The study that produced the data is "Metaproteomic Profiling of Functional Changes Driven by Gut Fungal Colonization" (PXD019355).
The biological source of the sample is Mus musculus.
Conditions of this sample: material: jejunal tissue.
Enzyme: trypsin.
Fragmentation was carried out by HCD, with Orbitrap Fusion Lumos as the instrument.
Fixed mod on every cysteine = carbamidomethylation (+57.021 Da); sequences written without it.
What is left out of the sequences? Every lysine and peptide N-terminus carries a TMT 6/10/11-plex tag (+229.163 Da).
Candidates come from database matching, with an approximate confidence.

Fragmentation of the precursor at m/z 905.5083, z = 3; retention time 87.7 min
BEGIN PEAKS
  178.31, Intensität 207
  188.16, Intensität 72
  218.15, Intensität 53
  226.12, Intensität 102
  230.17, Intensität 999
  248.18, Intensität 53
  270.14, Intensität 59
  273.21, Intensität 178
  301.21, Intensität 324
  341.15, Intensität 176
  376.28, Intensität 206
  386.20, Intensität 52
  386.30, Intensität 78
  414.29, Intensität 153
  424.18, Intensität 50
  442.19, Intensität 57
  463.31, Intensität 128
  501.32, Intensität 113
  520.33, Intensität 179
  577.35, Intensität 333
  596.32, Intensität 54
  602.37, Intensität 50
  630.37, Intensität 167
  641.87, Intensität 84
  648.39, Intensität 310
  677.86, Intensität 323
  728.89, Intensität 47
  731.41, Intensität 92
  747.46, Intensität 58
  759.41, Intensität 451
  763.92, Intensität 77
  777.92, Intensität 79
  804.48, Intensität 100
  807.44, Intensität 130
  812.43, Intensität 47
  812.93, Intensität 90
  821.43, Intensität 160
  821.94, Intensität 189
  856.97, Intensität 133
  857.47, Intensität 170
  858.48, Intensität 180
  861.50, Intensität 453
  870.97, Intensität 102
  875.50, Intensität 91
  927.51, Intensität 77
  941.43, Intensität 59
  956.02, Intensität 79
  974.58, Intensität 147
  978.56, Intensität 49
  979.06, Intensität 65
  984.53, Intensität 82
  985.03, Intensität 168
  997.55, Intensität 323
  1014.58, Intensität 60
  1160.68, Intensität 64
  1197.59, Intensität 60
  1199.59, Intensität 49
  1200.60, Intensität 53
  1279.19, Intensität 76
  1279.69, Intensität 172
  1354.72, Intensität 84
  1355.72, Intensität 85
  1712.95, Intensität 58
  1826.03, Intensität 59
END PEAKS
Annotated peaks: y1 +K (376.28); y2 +S (463.31); y3 +G (520.33); y4 +G (577.35); y5 +A (648.39); y6 +V (747.46); y7 +G (804.48); y8 +G (861.50); y9 +I (974.58); y11 +SV (1160.68); y18^2+ (978.56); b1 +A (301.21); b2 +L (414.29); b3 +S (501.32); b4 +E (630.37); b5 +E (759.41); b6 +V (858.48); b7 +R (1014.58); b10 +PQD (1354.72); b10^2+ (677.86); b12^2+ +TV (777.92); b13^2+ +S (821.43); b14^2+ +V (870.97); b15^2+ +I (927.51); b16^2+ +G (956.02); b17^2+ +G (984.53); b7-NH3 (997.55); b13-H2O^2+ (812.43); a1 (273.21); a2 (386.30); a4 (602.37); a5 (731.41); int. PQ (226.12); int. PQD (341.15); int. PQDT (442.19); cleaved tag (230.17); b13-H2O^2+ isotope (812.93); b13^2+ isotope (821.94); y18^2+ isotope (979.06); b17^2+ isotope (985.03); b10 isotope (1355.72)
Sequences that fit:
1) ALSEEVRPQDTVSVIGGVAGGSK, probability 99%
Mods: only the fixed ones; Formula: C111[13C]8H202N30[15N]2O39; Precursor error: +0.5 ppm; Protein match: Puromycin-sensitive aminopeptidase (Npepps, Q11011); Neutral mass: 2713.503 Da; Cleavage: one end was not made by the enzyme; Order taken from the database: P8-D10, T11-V12